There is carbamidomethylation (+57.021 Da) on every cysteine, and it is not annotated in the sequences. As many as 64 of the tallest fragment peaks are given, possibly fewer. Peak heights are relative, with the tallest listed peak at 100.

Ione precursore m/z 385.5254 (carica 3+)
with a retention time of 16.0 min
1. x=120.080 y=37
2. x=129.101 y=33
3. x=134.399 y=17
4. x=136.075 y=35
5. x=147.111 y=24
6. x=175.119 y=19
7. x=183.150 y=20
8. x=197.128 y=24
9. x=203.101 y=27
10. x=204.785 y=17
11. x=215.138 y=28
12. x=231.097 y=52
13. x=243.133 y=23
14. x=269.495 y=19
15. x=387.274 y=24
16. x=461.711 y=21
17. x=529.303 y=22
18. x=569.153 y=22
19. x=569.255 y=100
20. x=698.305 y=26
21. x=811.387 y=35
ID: ITELEPHCR
Confidence: 99%
PTMs: only the fixed ones
Chemical formula: C48H79N15O16S
Mass error: -0.5 ppm
Explained intensity: 57%
Backbone bonds with an ion: 5 of 8
Labelled peaks: 175.119 = y1+; 197.128 = b2-H2O+; 203.101 = int. TE-CO; 215.138 = b2+; 231.097 = int. TE; 243.133 = int. EL; 461.711 = y7-H2O++; 569.255 = y4+; 698.305 = y5+; 811.387 = y6+

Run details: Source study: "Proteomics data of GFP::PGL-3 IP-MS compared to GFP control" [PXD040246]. Sample origin: Caenorhabditis elegans. Experimental condition: material: embryos; treatment: heat stress (26 °C); extract: GFP-Trap immunoprecipitation. The protease here was trypsin. Instrument: Orbitrap Exploris 480; fragmentation: HCD.